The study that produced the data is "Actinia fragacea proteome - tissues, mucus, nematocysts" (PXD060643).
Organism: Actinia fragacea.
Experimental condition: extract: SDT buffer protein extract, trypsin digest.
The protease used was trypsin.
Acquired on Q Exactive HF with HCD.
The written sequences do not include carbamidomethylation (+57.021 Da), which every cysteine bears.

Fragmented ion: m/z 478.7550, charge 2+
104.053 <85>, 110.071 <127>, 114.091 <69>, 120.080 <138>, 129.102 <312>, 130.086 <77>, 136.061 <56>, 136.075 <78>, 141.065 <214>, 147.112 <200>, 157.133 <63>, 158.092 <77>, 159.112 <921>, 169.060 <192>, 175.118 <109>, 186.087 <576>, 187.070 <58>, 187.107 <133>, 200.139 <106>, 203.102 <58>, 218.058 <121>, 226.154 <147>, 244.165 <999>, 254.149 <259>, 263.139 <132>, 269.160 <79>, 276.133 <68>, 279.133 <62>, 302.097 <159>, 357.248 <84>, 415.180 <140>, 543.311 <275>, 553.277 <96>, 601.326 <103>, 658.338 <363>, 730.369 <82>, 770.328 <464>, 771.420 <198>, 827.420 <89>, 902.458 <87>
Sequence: ANIDGEIPK
ID confidence: almost certain, 99%
Chemical formula: C41H69N11O15 | Theoretical neutral mass: 955.4975 Da | Mass error: -2.1 ppm | Share of listed intensity explained: 50% | Bonds covered: 6 of 8 | Neutral mass: 955.495 Da | Specificity: one end was not made by the enzyme
Explained peaks: 129.102 = y1-H2O, 130.086 = y1-NH3, 147.112 = y1, 158.092 = a2, 169.060 = b2-NH3, 186.087 = b2, 226.154 = y2-H2O, 244.165 = y2, 302.097 = DGE internal, 357.248 = y3, 415.180 = IDGE internal, 543.311 = y5, 658.338 = y6, 771.420 = y7